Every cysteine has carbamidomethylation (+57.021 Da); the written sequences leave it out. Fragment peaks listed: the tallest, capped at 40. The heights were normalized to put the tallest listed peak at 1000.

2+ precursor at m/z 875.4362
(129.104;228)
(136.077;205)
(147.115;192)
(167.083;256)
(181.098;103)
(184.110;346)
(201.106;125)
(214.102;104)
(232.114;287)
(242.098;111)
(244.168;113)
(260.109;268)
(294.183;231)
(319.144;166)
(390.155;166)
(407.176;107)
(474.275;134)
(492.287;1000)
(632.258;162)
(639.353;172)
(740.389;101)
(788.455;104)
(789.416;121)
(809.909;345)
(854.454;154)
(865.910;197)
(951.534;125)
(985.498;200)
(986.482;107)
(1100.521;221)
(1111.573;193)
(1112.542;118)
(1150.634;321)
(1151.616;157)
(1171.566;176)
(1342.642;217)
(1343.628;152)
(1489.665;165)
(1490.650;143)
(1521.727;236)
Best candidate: MPPNCPPTLYSLMTK
Posterior probability: 50%
Not ruled out: something else (confidence 50%)
Fragment assignments: y1-H2O 129.104, imm. Y 136.077, y1 147.115, a2 201.106, y4-H2O 474.275, y4 492.287, y14^2+ 809.909, y10 1150.634, y13 1521.727

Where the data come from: In terms of species, the sample is from Homo sapiens. Experimental condition: strain: HK-2; material: cells. Digest: trypsin. Instrument = Q Exactive; fragmentation = HCD.